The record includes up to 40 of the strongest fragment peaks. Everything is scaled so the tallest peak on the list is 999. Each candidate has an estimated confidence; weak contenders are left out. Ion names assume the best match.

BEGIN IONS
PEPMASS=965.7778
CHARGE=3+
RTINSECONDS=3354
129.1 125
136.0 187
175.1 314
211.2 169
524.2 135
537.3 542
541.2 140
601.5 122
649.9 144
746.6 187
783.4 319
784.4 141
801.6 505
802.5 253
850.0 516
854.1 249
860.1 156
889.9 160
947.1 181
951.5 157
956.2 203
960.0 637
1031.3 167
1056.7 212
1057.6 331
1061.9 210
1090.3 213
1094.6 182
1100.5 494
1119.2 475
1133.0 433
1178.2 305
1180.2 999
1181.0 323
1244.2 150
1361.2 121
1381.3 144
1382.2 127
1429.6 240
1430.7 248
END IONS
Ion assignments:
mz,ion
175.1,y1
537.3,y4
1090.3,y9
1178.2,y19 2+
541.2,b5
783.4,b7
854.1,b14 2+
947.1,b16 2+
1180.2,b20 2+
1244.2,b21 2+
1361.2,b23 2+
524.2,b5-NH3
960.0,parent-H2O 3+
136.0,Imm-Y
784.4,b7 isotope
Candidate: (-17.03)-QASRDLEQPSYRYEVSSYTDQFSR
Match probability: 0.90
Next best: none found
Mods: cyclisation to pyroglutamate on the N-terminus | Chemical formula: C125H183N35O45 | Mass error: +0.3 ppm | Intensity explained: 42% | Bond coverage: 8 of 23 | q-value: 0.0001 | Protein's organism: Mus musculus | Neutral mass: 2894.312 Da | Stretches of unproven order: Q1-D5, L6-E7, Q8-E14, S17-D20, F22-S23

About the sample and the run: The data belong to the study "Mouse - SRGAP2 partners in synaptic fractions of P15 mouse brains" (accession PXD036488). The sample analysed here came from Mus musculus. The sample: strain: Swiss; material: brain synaptic membrane fraction; time: postnatal day 15; extract: co-immunoprecipitation, on-bead tryptic digest. Peptides were produced with trypsin as the protease. The measurements used Orbitrap Fusion as the mass spectrometer and HCD for fragmentation. Fragments were measured at unit resolution, so match them within 0.5 m/z.